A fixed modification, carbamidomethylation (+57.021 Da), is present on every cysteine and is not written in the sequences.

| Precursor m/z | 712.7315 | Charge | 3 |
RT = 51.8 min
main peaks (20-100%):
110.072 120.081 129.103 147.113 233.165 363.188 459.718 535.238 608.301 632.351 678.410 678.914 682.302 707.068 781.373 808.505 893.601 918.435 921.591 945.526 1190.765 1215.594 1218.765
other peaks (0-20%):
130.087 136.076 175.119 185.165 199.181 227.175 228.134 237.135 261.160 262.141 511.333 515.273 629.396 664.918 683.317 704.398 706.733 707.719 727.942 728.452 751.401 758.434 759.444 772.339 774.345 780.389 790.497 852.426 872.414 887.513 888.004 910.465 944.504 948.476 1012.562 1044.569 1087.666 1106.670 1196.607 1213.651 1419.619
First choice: ILQRPLSLPSLHVFGDTDK
Reliability: confident
Modifications: none; Elemental formula: C97H158N26O28; Monoisotopic mass: 2135.1739 Da; Protein: Esterase OVCA2 (OVCA2, Q8WZ82); Protein's organism: Homo sapiens; Neutral mass: 2135.173 Da; Order not shown by the fragments: Q3-R4, P5-S7, P9-L11, G15-D16
Peaks accounted for:
- immonium H, 110.072
- immonium F, 120.081
- y1-H2O+, 129.103
- y1-NH3+, 130.087
- y1+, 147.113
- a2+, 199.181
- b2+, 227.175
- internal HV, 237.135
- y2+, 262.141
- y3+, 363.188
- y8++, 459.718
- b4+, 511.333
- y5+, 535.238
- y11++, 608.301
- b12++, 678.410
- b12++ isotope, 678.914
- y6+, 682.302
- parent-H2O+++, 706.733
- parent-NH3+++, 707.068
- b13++, 727.942
- y7+, 781.373
- b7-H2O+, 790.497
- b7+, 808.505
- b16++, 887.513
- y8+, 918.435
- b8+, 921.591
- b10-H2O+, 1087.666
- a11+, 1190.765
- y11+, 1215.594
- b11+, 1218.765

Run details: The sample analysed here came from Homo sapiens. Precursor fragmentation: HCD.